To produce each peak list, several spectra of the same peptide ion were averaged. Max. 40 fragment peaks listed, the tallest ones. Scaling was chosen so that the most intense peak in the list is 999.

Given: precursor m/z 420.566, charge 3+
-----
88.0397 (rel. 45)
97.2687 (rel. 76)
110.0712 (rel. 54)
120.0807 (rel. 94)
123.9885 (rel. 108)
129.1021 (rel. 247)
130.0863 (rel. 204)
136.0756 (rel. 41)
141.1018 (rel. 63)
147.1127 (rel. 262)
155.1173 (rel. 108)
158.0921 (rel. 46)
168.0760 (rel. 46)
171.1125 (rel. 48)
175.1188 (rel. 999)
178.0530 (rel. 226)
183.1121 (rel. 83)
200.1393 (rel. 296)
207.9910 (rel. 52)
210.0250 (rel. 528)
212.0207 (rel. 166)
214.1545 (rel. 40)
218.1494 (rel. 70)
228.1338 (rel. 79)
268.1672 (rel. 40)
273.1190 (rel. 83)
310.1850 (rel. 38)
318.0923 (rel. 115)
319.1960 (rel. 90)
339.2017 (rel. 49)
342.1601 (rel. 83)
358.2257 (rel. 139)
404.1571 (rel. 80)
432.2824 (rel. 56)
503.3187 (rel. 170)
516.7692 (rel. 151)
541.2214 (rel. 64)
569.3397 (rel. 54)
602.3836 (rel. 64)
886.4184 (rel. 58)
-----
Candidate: QISDDVVALTAK
Match confidence: very high
Molecular formula: C54H94N14O20
Calculated monoisotopic mass: 1258.6769 Da
Organism: Escherichia coli
Order taken from the database: Q1-V6
Ions assigned: 147.1127 [y_1]; 218.1494 [y_2]; 319.1960 [y_3]; 432.2824 [y_4]; 503.3187 [y_5]; 602.3836 [y_6]; 129.1021 [y_1-H2O]; 130.0863 [y_1-NH3]; 200.1393 [y_2-H2O]; 541.2214 [b_5-H2O]; 214.1545 [a_2]; 88.0397 [immonium D]

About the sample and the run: The origin of the sample is Escherichia coli. Fragmentation technique: HCD.